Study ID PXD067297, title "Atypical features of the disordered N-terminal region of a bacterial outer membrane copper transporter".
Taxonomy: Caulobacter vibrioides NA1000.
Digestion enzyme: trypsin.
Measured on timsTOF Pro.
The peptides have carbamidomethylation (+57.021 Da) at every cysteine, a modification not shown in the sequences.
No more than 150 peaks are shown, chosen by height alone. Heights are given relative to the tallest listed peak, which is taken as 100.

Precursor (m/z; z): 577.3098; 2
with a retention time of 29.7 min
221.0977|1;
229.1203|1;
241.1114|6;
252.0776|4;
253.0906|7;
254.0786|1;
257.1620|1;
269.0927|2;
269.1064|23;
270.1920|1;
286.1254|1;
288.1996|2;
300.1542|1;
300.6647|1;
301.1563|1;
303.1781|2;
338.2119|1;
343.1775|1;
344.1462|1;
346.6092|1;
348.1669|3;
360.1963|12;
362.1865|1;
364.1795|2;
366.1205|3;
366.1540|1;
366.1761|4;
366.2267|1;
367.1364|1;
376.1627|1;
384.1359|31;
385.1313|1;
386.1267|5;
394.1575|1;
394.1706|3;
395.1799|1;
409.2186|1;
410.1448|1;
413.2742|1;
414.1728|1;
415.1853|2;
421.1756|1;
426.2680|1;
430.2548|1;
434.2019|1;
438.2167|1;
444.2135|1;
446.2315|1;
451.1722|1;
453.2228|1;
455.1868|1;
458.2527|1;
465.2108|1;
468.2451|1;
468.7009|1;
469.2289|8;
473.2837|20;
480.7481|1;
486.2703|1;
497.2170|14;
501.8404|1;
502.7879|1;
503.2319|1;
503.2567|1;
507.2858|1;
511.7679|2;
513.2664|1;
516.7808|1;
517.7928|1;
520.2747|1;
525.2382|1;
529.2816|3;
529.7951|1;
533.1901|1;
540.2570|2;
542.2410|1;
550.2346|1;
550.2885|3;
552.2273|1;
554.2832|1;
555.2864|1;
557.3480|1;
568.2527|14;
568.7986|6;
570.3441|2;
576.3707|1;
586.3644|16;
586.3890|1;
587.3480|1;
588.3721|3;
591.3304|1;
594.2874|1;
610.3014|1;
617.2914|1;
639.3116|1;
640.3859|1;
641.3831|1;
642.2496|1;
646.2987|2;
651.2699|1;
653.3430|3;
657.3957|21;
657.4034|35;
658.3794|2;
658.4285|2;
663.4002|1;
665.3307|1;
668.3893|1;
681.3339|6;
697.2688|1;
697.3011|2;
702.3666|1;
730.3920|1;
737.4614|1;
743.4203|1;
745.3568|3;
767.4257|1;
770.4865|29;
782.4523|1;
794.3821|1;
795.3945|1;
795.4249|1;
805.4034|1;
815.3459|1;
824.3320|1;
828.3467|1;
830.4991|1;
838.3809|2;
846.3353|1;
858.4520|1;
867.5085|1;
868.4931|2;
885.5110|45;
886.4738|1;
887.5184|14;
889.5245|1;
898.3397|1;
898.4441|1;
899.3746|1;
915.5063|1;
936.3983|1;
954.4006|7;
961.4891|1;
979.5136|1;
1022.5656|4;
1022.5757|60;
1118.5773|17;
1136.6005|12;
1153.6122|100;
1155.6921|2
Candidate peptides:
* MHDIAILGAGR - 0.99
Modified residues: none; Chemical formula: C49H84N16O14S; Theoretical neutral mass: 1152.6074 Da; Cleavages seen: 9 of 10; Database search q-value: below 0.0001
Annotated peaks: precursor 1153.61; y10 1022.58; y9 885.51; y7 657.40; b3 384.14; y8 770.49; b2 269.11; y5 473.28; y6 586.36; b5 568.25; b4 497.22; y4 360.20; int. HD 253.09; a2 241.11; precursor-NH3 2+ 568.80; b6 681.33; int. HDI 366.18; a6 653.34; b3-H2O 366.12; y3 303.18; a5 540.26; y9-NH3 868.49; int. DI 229.12; y4-NH3 343.18; y9-H2O 867.51; b10 979.51; y7-NH3 640.39; b10-H2O 961.49; int. DIA 300.15; y10-H2O 2+ 502.79; b5-H2O 550.23